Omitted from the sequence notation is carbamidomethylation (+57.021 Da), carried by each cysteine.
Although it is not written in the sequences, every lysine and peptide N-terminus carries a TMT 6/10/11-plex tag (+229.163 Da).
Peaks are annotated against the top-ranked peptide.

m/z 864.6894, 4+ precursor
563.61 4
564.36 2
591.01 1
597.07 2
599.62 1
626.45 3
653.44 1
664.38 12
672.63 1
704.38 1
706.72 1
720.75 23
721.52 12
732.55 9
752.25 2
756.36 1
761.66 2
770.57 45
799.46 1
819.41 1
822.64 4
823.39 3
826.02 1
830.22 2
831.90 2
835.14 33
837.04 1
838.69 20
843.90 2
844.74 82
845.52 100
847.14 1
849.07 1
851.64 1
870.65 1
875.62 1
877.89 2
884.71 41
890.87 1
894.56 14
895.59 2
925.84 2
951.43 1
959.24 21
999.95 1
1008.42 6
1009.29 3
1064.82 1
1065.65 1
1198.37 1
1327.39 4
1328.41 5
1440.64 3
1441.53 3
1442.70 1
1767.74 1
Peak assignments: y9^2 at 626.45, y11^2 at 732.55, y13^2 at 844.74, y13^3 at 563.61, y15^2 at 959.24, y16^2 at 1008.42, b9 at 1327.39, b9^2 at 664.38, b10 at 1440.64, b10^2 at 720.75, b11^2 at 770.57, b12^2 at 835.14, b13^2 at 884.71, y14^2 or y6-H2O at 894.56, b10 iso1 at 1441.53
Potential peptides:
1. EFFVDDSEEIVEVPQPDPNQPKPEGR 0.90
PTMs: only the fixed ones | Elemental formula: C148[13C]8H237N35[15N]2O51 | Precursor mass error: -0.4 ppm | Intensity explained: 61% | Bond coverage: 7 of 25 | Protein match: DIP2 disco-interacting protein 2 homolog B (Drosophila) (Dip2b, B2RQC7) | Observed mass: 3454.728 Da | Residues the ladder does not order: E1-E9, P14-Q15, P16-D17, P18-R26

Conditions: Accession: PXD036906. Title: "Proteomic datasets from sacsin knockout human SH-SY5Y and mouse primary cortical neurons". The specimen is from Mus musculus. The peptides come from proteins digested with trypsin. Fragmentation technique: CID. Fragment masses are of low resolution, good to about 0.5 m/z.